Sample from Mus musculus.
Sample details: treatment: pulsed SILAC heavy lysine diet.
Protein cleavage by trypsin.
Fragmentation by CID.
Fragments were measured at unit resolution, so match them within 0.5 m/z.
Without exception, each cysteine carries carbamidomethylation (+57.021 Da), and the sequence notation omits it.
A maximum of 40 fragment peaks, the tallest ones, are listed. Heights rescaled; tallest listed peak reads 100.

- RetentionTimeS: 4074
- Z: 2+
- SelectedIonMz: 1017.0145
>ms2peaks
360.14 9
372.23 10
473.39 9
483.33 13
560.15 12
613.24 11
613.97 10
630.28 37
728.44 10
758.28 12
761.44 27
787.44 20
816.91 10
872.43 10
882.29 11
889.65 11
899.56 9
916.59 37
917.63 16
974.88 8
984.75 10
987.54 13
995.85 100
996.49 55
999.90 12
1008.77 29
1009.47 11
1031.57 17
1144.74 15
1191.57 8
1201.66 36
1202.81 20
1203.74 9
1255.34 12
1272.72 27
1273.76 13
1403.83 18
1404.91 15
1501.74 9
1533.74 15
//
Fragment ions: b3 (372.23), b4-18 (483.33), y5 (560.15), b5-17 (613.24), b5 (630.28), b6 (761.44), y7 (787.44), b8-17 (872.43), y16(2+) (882.29), y8-17 (899.56), y8 (916.59), y8+i (917.63), y9 (1031.57), y10 (1144.74), y11 (1201.66), y11+i (1202.81), y12 (1272.72), y12+i (1273.76), y13 (1403.83), y13+i (1404.91)
Best match: (carb)-NLTEEMAGLDENIAKLTK, 0.85; else none of these, 0.15
PTMs: carbamylation on the N-terminus
Formula: C85H145N23O32S
Precursor error: -0.1 ppm
Intensity explained: 51%
Bond coverage: 10 of 17
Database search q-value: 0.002
Neutral mass: 2032.014 Da
Order not fixed by the main ion series: N1-L2, N12-I13, A14-K18